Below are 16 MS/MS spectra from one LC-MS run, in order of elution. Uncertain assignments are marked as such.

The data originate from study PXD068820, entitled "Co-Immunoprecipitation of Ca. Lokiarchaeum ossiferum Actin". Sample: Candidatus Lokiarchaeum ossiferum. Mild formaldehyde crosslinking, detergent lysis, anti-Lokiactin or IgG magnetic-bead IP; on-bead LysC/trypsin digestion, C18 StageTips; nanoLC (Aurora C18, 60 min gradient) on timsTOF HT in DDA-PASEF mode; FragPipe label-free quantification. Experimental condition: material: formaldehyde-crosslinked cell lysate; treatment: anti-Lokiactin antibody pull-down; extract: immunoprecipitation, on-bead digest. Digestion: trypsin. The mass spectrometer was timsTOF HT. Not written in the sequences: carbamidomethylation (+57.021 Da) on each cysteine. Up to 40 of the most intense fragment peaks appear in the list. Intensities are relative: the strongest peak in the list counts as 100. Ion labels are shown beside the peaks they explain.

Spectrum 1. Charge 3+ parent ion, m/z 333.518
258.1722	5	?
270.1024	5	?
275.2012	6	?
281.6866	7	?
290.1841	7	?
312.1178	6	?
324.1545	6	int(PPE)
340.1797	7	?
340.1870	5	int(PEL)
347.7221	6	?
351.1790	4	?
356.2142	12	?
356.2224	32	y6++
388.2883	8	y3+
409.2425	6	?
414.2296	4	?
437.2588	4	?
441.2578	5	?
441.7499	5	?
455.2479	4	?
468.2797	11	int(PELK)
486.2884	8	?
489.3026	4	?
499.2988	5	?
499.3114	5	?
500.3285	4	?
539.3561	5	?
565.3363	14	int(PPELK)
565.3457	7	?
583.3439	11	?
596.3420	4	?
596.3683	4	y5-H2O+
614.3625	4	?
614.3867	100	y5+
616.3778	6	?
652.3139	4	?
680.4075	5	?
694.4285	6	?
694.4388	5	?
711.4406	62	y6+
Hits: {"TDAPPELKK": 0.80}
Measured neutral mass: 997.532 Da

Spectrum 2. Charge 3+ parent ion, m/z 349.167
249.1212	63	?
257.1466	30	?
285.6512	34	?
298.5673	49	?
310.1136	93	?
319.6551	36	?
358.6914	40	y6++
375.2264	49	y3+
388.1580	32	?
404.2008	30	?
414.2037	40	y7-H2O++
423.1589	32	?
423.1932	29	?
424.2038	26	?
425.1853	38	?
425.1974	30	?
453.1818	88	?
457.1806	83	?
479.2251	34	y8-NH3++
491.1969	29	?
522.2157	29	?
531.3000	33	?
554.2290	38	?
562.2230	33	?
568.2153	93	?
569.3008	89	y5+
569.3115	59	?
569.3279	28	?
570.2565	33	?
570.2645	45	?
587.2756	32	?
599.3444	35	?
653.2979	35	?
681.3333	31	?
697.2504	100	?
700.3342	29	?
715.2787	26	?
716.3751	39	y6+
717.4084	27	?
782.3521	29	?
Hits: {"AEEFGHDLK": 0.85}
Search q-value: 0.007
From protein: Bifunctional purine biosynthesis protein PurH (NEF87_001437, A0ABY6HNS5)
Measured neutral mass: 1044.479 Da

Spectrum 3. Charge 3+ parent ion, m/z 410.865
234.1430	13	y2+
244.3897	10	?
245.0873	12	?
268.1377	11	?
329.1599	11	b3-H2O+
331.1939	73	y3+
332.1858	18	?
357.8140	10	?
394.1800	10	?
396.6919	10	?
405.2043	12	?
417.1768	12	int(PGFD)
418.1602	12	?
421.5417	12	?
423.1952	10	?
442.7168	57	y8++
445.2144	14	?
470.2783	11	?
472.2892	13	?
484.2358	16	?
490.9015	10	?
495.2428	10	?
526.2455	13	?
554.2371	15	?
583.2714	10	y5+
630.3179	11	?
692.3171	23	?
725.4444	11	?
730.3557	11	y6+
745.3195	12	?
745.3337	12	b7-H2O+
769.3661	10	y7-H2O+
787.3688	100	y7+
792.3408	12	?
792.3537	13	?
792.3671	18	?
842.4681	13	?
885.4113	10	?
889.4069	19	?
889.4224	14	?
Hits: {"QAFPGFDHPSK": 0.99}
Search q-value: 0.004
From protein: Aminopeptidase (NEF87_002582, A0ABY6HVA7)
Measured neutral mass: 1229.573 Da

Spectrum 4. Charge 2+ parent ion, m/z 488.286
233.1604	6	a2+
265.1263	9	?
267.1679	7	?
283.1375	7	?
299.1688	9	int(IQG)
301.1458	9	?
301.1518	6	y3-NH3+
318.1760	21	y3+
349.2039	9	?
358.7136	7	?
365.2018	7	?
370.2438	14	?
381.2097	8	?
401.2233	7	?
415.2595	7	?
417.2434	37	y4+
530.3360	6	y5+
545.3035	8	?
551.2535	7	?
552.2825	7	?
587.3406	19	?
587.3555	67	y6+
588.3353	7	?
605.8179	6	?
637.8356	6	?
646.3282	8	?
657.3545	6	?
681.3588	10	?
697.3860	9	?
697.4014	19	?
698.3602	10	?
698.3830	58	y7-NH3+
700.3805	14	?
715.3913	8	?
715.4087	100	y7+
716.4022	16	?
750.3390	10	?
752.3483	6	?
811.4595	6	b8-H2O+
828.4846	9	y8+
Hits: {"FIQGIVNGK": 0.99}
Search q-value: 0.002
From protein: Small ribosomal subunit protein eS1 (rps3ae, A0ABY6HJZ7)
Measured neutral mass: 974.557 Da

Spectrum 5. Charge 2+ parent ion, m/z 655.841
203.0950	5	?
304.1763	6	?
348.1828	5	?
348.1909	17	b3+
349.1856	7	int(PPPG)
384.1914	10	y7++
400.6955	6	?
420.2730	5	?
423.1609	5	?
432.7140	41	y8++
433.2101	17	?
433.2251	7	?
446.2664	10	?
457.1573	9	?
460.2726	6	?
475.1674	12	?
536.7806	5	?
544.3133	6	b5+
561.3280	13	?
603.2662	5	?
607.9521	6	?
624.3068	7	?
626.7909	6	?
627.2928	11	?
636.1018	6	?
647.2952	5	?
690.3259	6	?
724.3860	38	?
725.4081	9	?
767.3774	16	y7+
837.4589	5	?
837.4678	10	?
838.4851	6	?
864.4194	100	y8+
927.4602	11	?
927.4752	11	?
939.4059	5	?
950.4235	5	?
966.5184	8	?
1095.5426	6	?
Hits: {"LAYVPPPGPEDR": 0.90}
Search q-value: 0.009
From protein: VCP-like ATPase (NEF87_004010, A0ABY6HW16)
Measured neutral mass: 1309.667 Da

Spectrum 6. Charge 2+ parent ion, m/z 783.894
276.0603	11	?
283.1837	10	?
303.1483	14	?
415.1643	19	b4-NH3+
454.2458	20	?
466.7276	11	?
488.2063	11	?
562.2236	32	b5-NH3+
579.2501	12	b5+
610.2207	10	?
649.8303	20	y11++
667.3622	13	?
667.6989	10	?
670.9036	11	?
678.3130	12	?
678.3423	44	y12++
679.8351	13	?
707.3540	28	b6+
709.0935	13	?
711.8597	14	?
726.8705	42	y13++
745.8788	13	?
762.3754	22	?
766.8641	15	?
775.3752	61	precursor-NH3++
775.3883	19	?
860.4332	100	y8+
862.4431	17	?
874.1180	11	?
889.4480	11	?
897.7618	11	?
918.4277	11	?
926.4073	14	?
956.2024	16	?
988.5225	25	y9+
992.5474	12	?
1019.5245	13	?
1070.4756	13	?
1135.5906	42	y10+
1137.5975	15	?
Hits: {"NPGYFKPIGDAMTR": 0.90}
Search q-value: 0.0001
From protein: DRTGG domain-containing protein (NEF87_001704, A0ABY6HSH7)
Measured neutral mass: 1565.773 Da

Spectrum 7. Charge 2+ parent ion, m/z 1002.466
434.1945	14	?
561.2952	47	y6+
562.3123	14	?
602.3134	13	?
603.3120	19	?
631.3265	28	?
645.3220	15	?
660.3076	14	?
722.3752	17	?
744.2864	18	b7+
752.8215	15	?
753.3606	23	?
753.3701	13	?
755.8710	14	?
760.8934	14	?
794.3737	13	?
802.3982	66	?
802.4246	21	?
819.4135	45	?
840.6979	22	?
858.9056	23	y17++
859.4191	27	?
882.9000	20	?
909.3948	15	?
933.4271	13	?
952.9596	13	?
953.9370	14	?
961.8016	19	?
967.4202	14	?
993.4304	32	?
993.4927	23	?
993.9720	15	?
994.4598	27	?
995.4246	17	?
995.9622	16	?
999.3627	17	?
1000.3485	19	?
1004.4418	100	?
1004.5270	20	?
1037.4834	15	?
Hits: {"GETPDPM(ox)DEATLAVSAAQGK": 0.60}
Measured neutral mass: 2002.917 Da

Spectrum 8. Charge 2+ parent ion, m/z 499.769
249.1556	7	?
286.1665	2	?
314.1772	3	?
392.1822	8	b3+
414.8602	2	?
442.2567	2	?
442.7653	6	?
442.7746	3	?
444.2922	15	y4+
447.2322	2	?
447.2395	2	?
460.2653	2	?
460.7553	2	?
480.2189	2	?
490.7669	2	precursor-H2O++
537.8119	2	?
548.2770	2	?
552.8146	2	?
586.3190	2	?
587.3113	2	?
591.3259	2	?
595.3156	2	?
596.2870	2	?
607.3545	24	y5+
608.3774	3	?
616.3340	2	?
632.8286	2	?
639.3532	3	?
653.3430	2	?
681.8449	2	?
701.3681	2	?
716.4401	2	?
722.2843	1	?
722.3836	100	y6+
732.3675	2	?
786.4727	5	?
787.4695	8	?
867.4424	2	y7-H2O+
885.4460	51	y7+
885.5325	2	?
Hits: {"LYDYLGVR": 0.99}
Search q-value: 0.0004
From protein: Pyruvate synthase subunit PorA (NEF87_002874, A0ABY6HVV1)
Measured neutral mass: 997.523 Da

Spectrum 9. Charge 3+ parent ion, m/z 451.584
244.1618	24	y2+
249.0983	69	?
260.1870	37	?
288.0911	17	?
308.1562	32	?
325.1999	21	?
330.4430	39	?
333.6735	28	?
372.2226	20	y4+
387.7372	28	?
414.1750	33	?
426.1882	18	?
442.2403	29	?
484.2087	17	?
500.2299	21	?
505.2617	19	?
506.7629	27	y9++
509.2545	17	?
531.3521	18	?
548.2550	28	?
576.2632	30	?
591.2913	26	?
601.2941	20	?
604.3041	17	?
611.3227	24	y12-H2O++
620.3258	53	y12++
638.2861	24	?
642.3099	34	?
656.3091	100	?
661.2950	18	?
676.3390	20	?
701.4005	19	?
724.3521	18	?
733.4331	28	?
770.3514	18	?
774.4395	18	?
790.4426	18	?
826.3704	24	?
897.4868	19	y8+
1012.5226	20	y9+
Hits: {"LGGIDQFHIGAPK": 0.90}
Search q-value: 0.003
From protein: Ribulose bisphosphate carboxylase large chain (NEF87_003640, A0ABY6HV16)
Measured neutral mass: 1351.730 Da

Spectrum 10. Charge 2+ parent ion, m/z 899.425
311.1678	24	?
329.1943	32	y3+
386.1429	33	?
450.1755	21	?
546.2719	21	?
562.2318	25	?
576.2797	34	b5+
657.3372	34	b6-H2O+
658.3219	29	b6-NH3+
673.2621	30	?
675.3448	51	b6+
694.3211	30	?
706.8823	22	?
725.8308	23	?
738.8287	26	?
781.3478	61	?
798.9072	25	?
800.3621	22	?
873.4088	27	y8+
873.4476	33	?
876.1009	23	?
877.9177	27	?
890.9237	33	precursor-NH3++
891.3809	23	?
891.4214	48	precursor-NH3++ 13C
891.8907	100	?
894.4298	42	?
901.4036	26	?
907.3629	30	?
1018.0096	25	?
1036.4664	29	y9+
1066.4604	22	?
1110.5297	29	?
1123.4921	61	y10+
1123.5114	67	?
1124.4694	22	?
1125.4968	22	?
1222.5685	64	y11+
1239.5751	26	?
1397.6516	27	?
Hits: {"NSFNLVSYQAEDTPGR": 0.90}
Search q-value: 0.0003
From protein: Ribonuclease J (NEF87_002749, A0ABY6HSI3)
Measured neutral mass: 1796.835 Da

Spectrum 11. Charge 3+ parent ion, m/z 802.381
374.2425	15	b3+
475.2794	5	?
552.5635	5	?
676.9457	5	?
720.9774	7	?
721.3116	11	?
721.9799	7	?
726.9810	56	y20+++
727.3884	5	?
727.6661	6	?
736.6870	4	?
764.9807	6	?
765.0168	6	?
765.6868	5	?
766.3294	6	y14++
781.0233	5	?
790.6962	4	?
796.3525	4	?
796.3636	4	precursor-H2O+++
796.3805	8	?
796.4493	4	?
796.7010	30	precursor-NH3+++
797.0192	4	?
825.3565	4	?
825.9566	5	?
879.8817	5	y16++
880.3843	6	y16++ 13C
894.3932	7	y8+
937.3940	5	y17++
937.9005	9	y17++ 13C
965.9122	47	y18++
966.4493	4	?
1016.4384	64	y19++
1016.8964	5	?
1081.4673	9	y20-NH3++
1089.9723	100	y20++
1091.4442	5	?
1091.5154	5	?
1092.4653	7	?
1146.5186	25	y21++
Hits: {"ILFTGDNLNAEHADNSGCMLGR": 0.90}
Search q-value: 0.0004
From protein: Metallo-beta-lactamase domain-containing protein (NEF87_001675, A0ABY6HPD5)
Measured neutral mass: 2404.121 Da

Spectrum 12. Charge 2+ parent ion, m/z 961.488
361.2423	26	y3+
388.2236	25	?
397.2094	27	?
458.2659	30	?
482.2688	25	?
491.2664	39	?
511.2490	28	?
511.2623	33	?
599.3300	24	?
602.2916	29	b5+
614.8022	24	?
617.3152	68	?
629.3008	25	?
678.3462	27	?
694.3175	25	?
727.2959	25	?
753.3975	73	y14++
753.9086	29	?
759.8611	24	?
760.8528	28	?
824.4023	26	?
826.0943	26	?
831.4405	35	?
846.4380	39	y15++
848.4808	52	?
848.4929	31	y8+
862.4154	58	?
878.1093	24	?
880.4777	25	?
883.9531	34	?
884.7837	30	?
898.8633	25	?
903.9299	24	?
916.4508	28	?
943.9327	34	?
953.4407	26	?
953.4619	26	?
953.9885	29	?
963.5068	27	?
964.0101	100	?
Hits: {"TEWKGDEEVPFAATLTK": 0.90}
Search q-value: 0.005
From protein: CR-type domain-containing protein (NEF87_000991, A0ABY6HMQ9)
Measured neutral mass: 1920.961 Da

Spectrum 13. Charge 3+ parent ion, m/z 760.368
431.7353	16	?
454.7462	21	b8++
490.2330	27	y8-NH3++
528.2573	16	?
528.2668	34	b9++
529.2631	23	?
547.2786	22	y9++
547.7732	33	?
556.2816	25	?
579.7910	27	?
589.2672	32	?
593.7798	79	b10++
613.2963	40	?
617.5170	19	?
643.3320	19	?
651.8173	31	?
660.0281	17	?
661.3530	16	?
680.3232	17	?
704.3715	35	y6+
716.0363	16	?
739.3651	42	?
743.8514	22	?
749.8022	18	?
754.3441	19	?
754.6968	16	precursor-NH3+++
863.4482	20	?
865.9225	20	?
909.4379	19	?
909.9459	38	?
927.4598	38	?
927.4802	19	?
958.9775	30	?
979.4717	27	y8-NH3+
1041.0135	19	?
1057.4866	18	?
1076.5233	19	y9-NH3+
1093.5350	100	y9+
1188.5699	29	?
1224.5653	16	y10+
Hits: {"HTKDELIAM(ox)MPEYDAMIVR": 0.60}
Measured neutral mass: 2278.082 Da

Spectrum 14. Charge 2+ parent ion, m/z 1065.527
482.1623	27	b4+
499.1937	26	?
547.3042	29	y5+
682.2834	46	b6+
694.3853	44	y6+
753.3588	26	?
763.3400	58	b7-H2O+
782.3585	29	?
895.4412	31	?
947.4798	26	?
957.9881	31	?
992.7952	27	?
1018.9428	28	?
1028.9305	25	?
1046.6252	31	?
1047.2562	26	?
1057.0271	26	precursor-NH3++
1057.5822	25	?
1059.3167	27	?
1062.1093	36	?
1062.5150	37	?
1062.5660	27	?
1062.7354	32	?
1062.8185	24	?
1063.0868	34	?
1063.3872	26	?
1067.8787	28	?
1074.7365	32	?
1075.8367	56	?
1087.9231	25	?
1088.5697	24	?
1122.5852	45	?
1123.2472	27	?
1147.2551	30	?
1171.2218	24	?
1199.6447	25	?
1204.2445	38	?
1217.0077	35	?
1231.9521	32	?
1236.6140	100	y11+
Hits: {"YASCSIVLDNEALFSIAEK": 0.90}
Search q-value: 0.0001
From protein: Tubulin-like protein CetZ (NEF87_000710, A0ABY6HLN7)
Measured neutral mass: 2129.039 Da

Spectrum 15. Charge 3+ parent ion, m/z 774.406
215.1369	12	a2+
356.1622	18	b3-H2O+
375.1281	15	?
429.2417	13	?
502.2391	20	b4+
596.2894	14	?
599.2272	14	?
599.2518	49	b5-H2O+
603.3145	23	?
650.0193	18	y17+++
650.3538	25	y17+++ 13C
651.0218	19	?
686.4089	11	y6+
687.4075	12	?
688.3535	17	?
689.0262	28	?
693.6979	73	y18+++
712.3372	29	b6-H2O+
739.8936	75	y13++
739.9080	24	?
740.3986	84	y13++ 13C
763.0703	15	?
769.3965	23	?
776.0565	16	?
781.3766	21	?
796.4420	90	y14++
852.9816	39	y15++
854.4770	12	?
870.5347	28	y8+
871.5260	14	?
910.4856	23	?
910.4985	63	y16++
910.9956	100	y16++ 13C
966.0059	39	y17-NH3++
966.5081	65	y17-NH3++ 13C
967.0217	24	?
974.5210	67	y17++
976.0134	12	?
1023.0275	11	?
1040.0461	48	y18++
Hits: {"ELMQDLIDQDHILAPITVEK": 0.90}
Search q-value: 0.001
From protein: Tubulin-like protein CetZ (NEF87_004370, A0ABY6HX27)
Measured neutral mass: 2320.196 Da

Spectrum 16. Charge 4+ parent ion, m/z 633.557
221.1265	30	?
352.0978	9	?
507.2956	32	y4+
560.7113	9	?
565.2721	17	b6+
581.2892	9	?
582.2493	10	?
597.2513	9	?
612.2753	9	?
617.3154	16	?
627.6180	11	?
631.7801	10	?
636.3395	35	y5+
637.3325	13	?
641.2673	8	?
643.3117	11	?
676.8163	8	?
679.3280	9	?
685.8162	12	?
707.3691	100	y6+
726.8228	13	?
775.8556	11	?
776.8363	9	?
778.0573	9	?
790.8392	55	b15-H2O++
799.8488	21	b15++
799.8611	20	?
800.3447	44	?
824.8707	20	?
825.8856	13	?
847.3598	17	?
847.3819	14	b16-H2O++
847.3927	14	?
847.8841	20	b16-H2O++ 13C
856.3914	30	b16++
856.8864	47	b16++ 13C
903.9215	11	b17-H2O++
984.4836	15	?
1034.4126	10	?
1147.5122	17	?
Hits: {"EAGAHVPSTYDHFGELIAEVFNK": 0.90}
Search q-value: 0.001
From protein: ATP citrate synthase (NEF87_000072, A0ABY6HJT3)
Measured neutral mass: 2530.199 Da